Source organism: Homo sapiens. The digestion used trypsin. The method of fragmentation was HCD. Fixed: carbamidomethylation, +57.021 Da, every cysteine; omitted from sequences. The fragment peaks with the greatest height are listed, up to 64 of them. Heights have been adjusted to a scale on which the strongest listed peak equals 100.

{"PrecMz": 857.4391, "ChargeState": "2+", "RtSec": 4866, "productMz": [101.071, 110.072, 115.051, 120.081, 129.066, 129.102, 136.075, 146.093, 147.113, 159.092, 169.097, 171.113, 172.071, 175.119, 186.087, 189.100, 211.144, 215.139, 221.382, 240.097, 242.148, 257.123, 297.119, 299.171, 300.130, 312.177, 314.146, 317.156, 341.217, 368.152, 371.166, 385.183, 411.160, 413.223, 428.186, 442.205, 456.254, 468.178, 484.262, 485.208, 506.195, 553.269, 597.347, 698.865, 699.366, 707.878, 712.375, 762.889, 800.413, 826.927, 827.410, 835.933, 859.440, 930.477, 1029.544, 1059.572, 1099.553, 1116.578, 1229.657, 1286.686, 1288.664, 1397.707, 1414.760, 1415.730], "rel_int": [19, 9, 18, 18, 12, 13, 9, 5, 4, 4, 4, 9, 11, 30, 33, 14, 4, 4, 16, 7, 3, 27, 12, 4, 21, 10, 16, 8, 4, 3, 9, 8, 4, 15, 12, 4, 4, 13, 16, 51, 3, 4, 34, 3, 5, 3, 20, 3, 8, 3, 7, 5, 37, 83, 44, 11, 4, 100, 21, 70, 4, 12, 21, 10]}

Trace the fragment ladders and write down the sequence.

The precursor has m/z 857.4391 and charge 2+, which gives a neutral mass of 1712.864 Da.

y ions: C-terminus first, starting mass water plus a proton (19.018):
y1 175.119: +156.101 = R
y2 312.177: +137.058 = H
y3 413.223: +101.046 = T
y4 484.262: +71.039 = A
y5 597.347: +113.085 = L/I
y6 712.375: +115.028 = D
y7 859.440: +147.065 = F
y8 930.477: +71.037 = A
y9 1029.544: +99.067 = V
y10 1116.578: +87.034 = S
y11 1229.657: +113.079 = L/I
y12 1286.686: +57.029 = G
End of the y ladder to MH+: 427.18 = an unread stretch

b ions read from the N-terminal end; the starting point is a proton (1.007):
b 115.051: +114.044 = a gap consistent with N, or G + G
b 172.071: +57.020 = G
b 300.130: +128.059 = Q
b 428.186: +128.056 = Q
b 485.208: +57.022 = G

That gives [gap 114.044]GQQGLSVAFDLATHR; these steps do not settle the rest. Each L may be isoleucine.

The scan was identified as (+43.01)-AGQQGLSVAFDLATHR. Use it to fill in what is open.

114.044 = (+43.01)-A (calculated 114.043)
The peptide's calculated mass is 1712.859 Da.

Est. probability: 0.99
Fragment annotation:
- y1, 175.119
- y2, 312.177
- y3, 413.223
- y4, 484.262
- y5, 597.347
- y6, 712.375
- y7, 859.440
- y8, 930.477
- y9, 1029.544
- y10, 1116.578
- y11, 1229.657
- y12, 1286.686
- y13++, 707.878
- y15++, 800.413
- b1, 115.051
- b2, 172.071
- b3, 300.130
- b4, 428.186
- b5, 485.208
- y10-NH3, 1099.553
- y13-NH3, 1397.707
- y13-H2O++, 698.865
- y13-NH3++, 699.366
- y14-H2O++, 762.889
- b4-NH3, 411.160
- b5-NH3, 468.178
- internal GL, 171.113
- internal GQ, 186.087
- internal QQ, 257.123
- internal QGL, 299.171
- internal GQQ, 314.146
- internal GQQG, 371.166
- Q immonium, 101.071
- H immonium, 110.072
- F immonium, 120.081